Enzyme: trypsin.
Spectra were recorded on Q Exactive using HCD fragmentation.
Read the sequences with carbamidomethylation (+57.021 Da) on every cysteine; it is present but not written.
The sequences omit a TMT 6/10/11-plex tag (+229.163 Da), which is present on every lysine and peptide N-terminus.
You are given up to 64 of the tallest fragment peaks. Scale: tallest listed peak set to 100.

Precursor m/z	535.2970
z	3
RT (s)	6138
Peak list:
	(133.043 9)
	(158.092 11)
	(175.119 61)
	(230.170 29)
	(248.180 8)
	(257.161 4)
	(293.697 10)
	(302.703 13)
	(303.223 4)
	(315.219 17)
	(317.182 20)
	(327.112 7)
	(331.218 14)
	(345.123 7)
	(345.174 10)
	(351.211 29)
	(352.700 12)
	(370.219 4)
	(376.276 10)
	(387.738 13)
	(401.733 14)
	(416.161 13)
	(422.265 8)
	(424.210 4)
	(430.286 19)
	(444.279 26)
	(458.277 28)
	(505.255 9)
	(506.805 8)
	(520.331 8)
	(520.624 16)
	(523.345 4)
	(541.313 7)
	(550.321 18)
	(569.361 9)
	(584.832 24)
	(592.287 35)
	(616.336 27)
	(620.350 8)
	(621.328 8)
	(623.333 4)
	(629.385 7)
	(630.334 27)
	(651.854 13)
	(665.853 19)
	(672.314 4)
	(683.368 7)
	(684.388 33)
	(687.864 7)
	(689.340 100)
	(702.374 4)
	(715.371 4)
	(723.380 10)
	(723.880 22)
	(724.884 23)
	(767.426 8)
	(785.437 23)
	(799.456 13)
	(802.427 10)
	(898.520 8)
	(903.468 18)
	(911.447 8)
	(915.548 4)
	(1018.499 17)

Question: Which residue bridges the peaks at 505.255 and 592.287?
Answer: The distance between the peaks is 87.032, which fits the residue mass of serine (S), 87.032.

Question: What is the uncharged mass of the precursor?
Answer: M = (m/z − 1.00728) × 3 = 1602.869 Da.

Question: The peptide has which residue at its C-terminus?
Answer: Arginine, written R.

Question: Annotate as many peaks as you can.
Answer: y(1) at 175.119, y(4) at 505.255, y(5) at 592.287, y(6) at 689.340, y(6)(2+) at 345.174, y(7) at 802.427, y(8) at 903.468, y(9) at 1018.499, b(1) at 331.218, b(2) at 430.286, b(3)(2+) at 293.697, b(4)(2+) at 351.211, b(5)(2+) at 401.733, b(6) at 915.548, b(6)(2+) at 458.277, b(7)(2+) at 506.805, b(8)(2+) at 550.321, b(9)(2+) at 630.334, b(10)(2+) at 665.853, y(1)-17 at 158.092, y(2)-17 at 257.161, y(6)-17 at 672.314, b(3)-17 at 569.361, b(4)-17 at 684.388, b(5)-17 at 785.437, b(6)-17 at 898.520, b(8)-18(2+) at 541.313, b(9)-18(2+) at 621.328, a(1) at 303.223, int PSC-18 at 327.112, int PSC at 345.123, int PSCA at 416.161, imm(C(cam)) at 133.043, cleaved tag at 230.170

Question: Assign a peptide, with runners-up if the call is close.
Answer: TVRDTLPSCAVR (high)

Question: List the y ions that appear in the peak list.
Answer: y1, y4, y5, y6, y7, y8 and y9.